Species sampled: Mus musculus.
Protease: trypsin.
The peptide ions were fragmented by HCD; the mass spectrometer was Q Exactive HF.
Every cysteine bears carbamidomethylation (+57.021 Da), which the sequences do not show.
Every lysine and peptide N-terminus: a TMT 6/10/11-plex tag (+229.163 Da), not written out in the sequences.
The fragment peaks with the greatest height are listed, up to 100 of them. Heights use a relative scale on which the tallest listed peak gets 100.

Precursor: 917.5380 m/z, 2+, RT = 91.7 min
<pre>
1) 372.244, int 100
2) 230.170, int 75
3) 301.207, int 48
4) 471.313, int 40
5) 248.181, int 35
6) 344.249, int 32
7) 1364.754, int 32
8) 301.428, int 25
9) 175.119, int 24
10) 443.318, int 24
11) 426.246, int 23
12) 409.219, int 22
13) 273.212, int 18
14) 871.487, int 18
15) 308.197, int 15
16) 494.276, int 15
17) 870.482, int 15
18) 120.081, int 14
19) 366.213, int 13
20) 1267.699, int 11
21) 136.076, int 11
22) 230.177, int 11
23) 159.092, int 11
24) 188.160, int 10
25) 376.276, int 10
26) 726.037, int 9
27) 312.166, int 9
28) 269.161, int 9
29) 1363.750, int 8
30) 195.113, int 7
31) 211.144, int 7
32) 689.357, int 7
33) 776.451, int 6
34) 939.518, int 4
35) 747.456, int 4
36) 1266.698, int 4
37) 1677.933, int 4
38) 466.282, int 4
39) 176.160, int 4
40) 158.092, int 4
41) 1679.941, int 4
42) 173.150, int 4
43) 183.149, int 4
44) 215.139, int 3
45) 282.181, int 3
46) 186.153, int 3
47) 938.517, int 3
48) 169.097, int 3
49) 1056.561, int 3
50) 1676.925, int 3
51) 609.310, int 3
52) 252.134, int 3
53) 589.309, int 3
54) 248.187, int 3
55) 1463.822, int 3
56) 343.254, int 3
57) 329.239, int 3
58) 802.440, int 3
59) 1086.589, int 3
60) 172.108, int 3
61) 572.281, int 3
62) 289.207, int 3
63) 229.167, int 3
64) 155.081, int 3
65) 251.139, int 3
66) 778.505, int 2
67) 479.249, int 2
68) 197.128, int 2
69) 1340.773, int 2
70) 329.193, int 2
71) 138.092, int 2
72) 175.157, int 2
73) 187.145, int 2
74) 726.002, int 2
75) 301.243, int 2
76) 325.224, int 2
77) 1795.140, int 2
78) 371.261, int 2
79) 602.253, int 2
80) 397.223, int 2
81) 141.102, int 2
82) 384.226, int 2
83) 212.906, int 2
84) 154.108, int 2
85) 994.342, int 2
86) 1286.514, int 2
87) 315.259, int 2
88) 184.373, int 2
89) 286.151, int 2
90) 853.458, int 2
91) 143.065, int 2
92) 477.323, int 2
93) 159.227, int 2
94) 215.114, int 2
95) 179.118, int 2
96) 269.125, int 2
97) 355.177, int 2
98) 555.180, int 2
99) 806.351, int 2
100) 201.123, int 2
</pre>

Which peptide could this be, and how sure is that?
1. AAVPPLWPALYPPGR: 99%

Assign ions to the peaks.
372.244 b2; 230.170 tag ion; 301.207 b1; 471.313 b3; 344.249 a2; 175.119 y1; 443.318 a3; 426.246 y4; 409.219 y4-NH3; 273.212 a1; 308.197 internal PPL; 494.276 internal PPLW; 870.482 y8; 136.076 imm(Y); 159.092 imm(W); 312.166 y3-NH3; 1363.750 y12; 195.113 internal PP; 211.144 internal PL; 1266.698 y11; 158.092 y1-NH3; 183.149 internal PL-CO; 282.181 internal PAL; 169.097 internal PA; 1056.561 y9; 252.134 internal PPG; 589.309 y5; 572.281 y5-NH3; 155.081 internal PG; 778.505 b6; 197.128 internal VP; 329.193 y3; 397.223 internal PLW; 141.102 internal PA-CO; 853.458 y8-NH3; 215.114 y2-NH3; 355.177 internal WPA

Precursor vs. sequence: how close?
Against the calculated m/z of 917.5325, the error is +6.0 ppm.

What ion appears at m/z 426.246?
That's y4 at m/z 426.246, in other words the last 4 residues (PPGR), charge 1+.